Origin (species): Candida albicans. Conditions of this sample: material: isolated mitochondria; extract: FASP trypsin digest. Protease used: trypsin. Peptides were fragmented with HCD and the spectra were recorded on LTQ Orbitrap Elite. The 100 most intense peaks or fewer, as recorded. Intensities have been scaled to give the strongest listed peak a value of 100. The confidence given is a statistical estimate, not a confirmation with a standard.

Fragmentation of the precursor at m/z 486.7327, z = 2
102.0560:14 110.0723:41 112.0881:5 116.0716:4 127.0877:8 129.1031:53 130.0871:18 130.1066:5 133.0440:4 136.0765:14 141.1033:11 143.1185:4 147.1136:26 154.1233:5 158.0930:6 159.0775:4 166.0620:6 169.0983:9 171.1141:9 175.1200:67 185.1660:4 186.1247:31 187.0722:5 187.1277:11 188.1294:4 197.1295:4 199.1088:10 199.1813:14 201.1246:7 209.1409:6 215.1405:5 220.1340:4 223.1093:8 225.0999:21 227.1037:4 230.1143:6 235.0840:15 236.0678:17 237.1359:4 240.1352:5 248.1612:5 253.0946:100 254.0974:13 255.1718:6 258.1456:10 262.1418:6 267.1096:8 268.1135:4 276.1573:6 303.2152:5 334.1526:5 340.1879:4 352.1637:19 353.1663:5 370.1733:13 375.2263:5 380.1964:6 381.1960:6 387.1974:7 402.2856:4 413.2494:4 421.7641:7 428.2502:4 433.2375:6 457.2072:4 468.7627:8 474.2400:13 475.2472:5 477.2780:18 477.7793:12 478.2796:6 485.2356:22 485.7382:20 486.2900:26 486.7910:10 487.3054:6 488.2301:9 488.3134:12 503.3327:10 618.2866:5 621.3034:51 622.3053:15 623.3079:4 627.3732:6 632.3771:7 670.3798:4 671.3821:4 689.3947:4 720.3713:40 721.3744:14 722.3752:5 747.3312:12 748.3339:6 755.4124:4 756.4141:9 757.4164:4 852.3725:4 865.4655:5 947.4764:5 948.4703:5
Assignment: DHVFSPDR (99%)
PTMs: none | Elemental formula: C42H61N13O14 | Cleavages seen: 4 of 7 | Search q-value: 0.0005 | Organism: Candida albicans | Observed mass: 971.451 Da | Residues the ladder does not order: D1-H2, F4-S5, P6-D7
Assigned peaks:
* 110.0723 = immonium H
* 112.0881 = immonium R-NH3
* 158.0930 = y1-NH3
* 175.1200 = y1
* 209.1409 = int(HV-CO)
* 225.0999 = a2
* 235.0840 = b2-H2O
* 237.1359 = int(HV)
* 253.0946 = b2
* 254.0974 = b2+i
* 334.1526 = b3-H2O
* 352.1637 = b3
* 353.1663 = b3+i
* 370.1733 = y3-NH3
* 387.1974 = y3
* 457.2072 = y4-NH3
* 621.3034 = y5
* 622.3053 = y5+i
* 623.3079 = y5+2i
* 720.3713 = y6
* 721.3744 = y6+i
* 722.3752 = y6+2i